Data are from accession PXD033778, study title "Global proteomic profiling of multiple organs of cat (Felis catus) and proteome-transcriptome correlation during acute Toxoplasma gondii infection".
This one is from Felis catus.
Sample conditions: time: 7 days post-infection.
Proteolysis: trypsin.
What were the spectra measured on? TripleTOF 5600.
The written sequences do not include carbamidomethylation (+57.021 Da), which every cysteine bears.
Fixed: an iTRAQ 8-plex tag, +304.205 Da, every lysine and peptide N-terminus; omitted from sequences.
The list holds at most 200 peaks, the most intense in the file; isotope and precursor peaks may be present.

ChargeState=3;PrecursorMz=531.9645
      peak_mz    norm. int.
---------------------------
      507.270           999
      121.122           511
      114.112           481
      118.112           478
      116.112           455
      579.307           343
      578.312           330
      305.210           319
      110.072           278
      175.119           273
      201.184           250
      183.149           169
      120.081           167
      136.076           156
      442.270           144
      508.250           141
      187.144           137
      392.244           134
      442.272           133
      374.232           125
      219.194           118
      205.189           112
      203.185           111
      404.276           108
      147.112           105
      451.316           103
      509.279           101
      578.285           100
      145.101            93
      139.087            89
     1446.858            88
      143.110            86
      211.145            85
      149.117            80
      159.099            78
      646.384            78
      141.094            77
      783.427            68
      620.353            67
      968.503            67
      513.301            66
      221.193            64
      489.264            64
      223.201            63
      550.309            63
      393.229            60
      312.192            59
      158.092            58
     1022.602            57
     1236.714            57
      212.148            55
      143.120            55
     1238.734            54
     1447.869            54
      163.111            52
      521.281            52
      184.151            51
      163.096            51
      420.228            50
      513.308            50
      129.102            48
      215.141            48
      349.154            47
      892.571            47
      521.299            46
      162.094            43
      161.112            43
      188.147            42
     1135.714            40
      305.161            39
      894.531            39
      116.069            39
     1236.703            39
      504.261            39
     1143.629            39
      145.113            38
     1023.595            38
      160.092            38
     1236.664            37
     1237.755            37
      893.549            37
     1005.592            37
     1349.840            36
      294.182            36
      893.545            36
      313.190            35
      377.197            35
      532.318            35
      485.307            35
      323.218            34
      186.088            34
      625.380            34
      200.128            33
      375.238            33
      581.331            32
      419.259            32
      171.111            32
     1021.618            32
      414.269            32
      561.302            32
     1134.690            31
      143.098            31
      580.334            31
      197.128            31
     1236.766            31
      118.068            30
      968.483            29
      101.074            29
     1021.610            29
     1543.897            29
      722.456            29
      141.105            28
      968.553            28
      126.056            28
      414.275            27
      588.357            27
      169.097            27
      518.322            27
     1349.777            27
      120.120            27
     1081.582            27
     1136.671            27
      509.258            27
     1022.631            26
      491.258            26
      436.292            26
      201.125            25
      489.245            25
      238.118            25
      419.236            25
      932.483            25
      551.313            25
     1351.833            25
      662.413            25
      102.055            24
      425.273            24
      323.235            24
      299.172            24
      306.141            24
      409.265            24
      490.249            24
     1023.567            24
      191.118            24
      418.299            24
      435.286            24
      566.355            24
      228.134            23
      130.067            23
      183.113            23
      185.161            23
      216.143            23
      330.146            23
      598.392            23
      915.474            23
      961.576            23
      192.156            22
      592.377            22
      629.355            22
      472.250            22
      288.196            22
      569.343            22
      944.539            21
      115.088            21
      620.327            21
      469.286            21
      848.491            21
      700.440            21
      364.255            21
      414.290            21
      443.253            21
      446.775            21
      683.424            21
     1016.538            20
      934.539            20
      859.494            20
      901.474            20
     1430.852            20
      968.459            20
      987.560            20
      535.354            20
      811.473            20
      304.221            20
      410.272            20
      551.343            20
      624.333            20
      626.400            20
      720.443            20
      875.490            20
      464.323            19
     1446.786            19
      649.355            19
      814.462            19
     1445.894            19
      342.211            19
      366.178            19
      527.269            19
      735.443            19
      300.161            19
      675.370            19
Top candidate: HALGQYVQAFR [0.99]
PTMs: only the fixed ones
Theoretical neutral mass: 1592.8730 Da
Intensity explained: 27%
Bond coverage: 9 of 10
Protein's organism: Felis catus
Marked peaks:
- tag reporter, 121.122
- tag reporter, 114.112
- tag reporter, 118.112
- tag reporter, 116.112
- imm H, 110.072
- y1, 175.119
- imm Y, 136.076
- b1, 442.272
- y6, 783.427
- y5, 620.353
- y8, 968.503
- y3, 393.229
- y1-NH3, 158.092
- y4, 521.281
- b2, 513.308
- y2-NH3, 305.161
- y4-NH3, 504.261
- a2, 485.307
- a1, 414.269
- tag reporter, 120.120
- y9, 1081.582
- a3, 598.392
- b4, 683.424
- b5, 811.473
- b3, 626.400
- b4++, 342.211